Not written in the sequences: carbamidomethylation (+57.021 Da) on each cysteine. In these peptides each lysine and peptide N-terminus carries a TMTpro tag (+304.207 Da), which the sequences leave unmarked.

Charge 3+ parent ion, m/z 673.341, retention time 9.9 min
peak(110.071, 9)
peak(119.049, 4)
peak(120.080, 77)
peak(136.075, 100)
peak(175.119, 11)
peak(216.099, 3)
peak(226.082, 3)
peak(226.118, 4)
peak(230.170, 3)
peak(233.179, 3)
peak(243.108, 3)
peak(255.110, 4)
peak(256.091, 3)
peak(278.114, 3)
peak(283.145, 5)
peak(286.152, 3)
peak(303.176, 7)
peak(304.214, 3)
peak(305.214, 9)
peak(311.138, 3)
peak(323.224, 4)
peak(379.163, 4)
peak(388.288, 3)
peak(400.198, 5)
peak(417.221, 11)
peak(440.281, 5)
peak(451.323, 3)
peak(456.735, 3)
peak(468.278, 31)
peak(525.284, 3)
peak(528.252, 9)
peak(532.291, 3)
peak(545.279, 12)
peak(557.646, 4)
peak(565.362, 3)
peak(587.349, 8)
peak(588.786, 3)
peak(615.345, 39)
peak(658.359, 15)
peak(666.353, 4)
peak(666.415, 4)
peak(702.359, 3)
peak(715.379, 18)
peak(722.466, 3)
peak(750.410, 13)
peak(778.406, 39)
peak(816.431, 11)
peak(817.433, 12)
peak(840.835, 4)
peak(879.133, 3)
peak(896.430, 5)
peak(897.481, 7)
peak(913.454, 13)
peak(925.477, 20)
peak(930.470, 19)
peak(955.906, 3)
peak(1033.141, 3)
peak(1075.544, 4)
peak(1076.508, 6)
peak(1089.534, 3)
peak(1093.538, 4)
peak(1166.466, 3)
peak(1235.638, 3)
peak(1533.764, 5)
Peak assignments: imm(F) = 120.080, imm(Y) = 136.075, y1 = 175.119, NT internal = 216.099, QN internal = 243.108, YN internal = 278.114, FY-28 internal = 283.145, y2-17 = 286.152, y2 = 303.176, whole tag = 305.214, FY internal = 311.138, YNT internal = 379.163, y3-17 = 400.198, y3 = 417.221, a1 = 440.281, y8-18(2+) = 456.735, b1 = 468.278, y4-17 = 528.252, y4 = 545.279, a2 = 587.349, b2 = 615.345, y5 = 658.359, y6 = 715.379, a3 = 750.410, b3 = 778.406, y7 = 816.431, a4 = 897.481, y8-17 = 913.454, b4 = 925.477, y8 = 930.470, y9-17 = 1076.508, y9 = 1093.538
Rank 1: YFYFYNTGLQNQR
Confidence: 99%
Competing matches: none found
Mods: only the fixed ones
Elemental formula: C89[13C]7H133N21[15N]2O25
Calculated monoisotopic mass: 2017.0019 Da
Explained intensity: 81%
Bonds covered: 12 of 12
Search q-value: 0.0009
Protein: Prolyl endopeptidase (PREP, P48147)
Position in protein: 86-98
Protein's organism: Homo sapiens
Observed mass: 2017.001 Da

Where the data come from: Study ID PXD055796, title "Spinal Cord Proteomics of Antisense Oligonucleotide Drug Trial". This sample is of Homo sapiens origin. Recorded for this sample: run type: fraction series; material: spinal cord tissue; extract: high-pH reversed-phase peptide fraction; fraction: 24. Digestion: trypsin. Note that the data were acquired on Orbitrap Astral with HCD fragmentation.